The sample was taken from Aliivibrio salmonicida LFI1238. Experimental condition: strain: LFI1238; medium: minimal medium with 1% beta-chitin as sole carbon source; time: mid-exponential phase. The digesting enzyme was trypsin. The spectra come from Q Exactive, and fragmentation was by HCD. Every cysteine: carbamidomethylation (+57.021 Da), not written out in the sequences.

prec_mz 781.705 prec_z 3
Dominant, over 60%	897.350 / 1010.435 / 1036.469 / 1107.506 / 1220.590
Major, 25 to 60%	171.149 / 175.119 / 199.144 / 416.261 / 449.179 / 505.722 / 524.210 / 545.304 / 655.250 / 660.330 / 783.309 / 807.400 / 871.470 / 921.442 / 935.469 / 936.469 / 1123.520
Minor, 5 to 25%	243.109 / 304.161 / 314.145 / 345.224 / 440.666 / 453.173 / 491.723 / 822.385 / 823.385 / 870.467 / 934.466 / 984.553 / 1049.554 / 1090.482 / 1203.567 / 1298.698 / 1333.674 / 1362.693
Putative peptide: ADHEAMQNLILADNFDEAAVR [99%]
Chemical formula: C99H155N29O35S | Intensity explained: 74% | Backbone bonds with an ion: 16 of 20 | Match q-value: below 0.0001 | Taxon: Aliivibrio salmonicida | Neutral mass: 2342.093 Da
Assigned peaks: 175.12 [y1] | 243.11 [int(QN)] | 345.22 [y3] | 416.26 [y4] | 440.67 [b8-NH3++] | 449.18 [b8++] | 453.17 [b4] | 505.72 [b9++] | 524.21 [b5] | 545.30 [y5] | 655.25 [b6] | 660.33 [y6] | 783.31 [b7] | 807.40 [y7] | 897.35 [b8] | 921.44 [y8] | 1010.44 [b9] | 1036.47 [y9] | 1090.48 [y10-NH3] | 1107.51 [y10] | 1123.52 [b10] | 1203.57 [y11-NH3] | 1220.59 [y11] | 1333.67 [y12]